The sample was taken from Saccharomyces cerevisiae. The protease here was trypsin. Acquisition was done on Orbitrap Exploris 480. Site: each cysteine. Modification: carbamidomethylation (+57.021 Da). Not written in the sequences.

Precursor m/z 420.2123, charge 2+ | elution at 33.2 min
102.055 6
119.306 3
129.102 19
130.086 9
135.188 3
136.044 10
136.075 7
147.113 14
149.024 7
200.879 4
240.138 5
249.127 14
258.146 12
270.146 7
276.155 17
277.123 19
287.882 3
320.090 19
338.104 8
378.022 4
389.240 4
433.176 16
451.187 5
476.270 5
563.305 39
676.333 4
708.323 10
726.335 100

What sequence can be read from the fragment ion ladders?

Charge 2+ and m/z 420.2123 put the neutral mass of the precursor at 838.410 Da.

With water plus a proton (19.018) as the starting point, the y ladder from the C-terminus reads:
y1 147.113: +128.095 = K
y2 276.155: +129.042 = E
y3 389.240: +113.085 = L/I
y4 476.270: +87.030 = S
y5 563.305: +87.035 = S
y6 726.335: +163.030 = M(+31.99)
Interval from the last y ion to the full peptide (MH+): 113.08 = L/I

b series, read from the N-terminus, beginning at a proton (1.007):
b2 277.123: +276.116 = possibly E + F
b4 451.187: +174.064 = a mass that would fit S + S
End of the b ladder to MH+ - H2O: 370.22 = a gap that this step does not resolve

This spectrum was matched to IM(diox)SSIEK, which has a computed mass of 838.411 Da. Telling L from I takes more than these masses.

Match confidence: 90%
Fragment annotation: 147.113 y1 +K, 276.155 y2 +E, 389.240 y3 +I, 476.270 y4 +S, 563.305 y5 +S, 726.335 y6 +M(diox), 277.123 b2 +IM(diox), 451.187 b4 +SS, 129.102 y1-H2O, 130.086 y1-NH3, 258.146 y2-H2O, 708.323 y6-H2O, 433.176 b4-H2O, 249.127 a2, 320.090 int M(diox)SS-H2O, 338.104 int M(diox)SS, 102.055 Imm-E